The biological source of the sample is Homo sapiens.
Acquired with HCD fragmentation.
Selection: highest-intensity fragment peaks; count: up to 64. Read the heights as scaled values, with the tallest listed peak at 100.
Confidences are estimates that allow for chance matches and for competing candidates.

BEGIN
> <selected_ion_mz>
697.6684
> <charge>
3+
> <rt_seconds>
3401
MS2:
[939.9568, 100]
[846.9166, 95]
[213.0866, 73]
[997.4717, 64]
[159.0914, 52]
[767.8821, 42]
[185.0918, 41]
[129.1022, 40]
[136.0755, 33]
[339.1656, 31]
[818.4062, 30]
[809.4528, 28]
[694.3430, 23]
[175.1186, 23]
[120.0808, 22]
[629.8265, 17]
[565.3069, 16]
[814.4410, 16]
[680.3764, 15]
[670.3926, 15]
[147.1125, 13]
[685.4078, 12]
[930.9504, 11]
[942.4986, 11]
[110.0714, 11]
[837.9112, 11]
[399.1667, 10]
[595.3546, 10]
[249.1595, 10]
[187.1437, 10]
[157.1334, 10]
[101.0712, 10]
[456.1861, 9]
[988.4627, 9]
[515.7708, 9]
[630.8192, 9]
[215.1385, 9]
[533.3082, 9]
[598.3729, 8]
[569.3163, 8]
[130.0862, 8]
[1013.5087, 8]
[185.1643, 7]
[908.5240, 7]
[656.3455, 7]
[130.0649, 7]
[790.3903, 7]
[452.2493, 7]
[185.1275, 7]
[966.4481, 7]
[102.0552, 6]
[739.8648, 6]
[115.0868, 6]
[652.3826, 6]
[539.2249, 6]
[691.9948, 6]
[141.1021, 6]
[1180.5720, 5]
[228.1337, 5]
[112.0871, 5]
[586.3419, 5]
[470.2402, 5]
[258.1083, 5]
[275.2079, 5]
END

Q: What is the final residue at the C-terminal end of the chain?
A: Arginine (R)

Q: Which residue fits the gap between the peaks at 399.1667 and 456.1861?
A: Difference 57.0194, in line with glycine (G) (residue mass 57.0215).

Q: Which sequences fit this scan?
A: PDWGTFEEVSGNVSPGTRR, 0.99

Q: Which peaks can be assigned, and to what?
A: 102.0552: Imm-E | 112.0871: Imm-R-NH3 | 120.0808: Imm-F | 159.0914: Imm-W | 175.1186: y1 | 185.0918: a2 | 213.0866: b2 | 399.1667: b3 | 456.1861: b4 | 515.7708: y10²⁺ | 539.2249: b5-H2O | 565.3069: y11²⁺ | 569.3163: y5-NH3 | 586.3419: y5 | 629.8265: y12²⁺ | 656.3455: y6-NH3 | 691.9948: precursor-NH3³⁺ | 694.3430: y13²⁺ | 767.8821: y14²⁺ | 818.4062: y15²⁺ | 837.9112: y16-H2O²⁺ | 846.9166: y16²⁺ | 930.9504: y17-H2O²⁺ | 939.9568: y17²⁺ | 988.4627: y18-H2O²⁺ | 997.4717: y18²⁺ | 1013.5087: y10-NH3

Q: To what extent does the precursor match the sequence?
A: With a calculated m/z of 697.6679, the error comes to +0.8 ppm.

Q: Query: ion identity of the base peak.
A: The signal at m/z 939.9568 corresponds to y17²⁺, namely the last 17 residues (WGTFEEVSGNVSPGTRR), charge 2+.

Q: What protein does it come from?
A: Fibrinogen alpha chain (FGA, P02671), residues 408 to 426.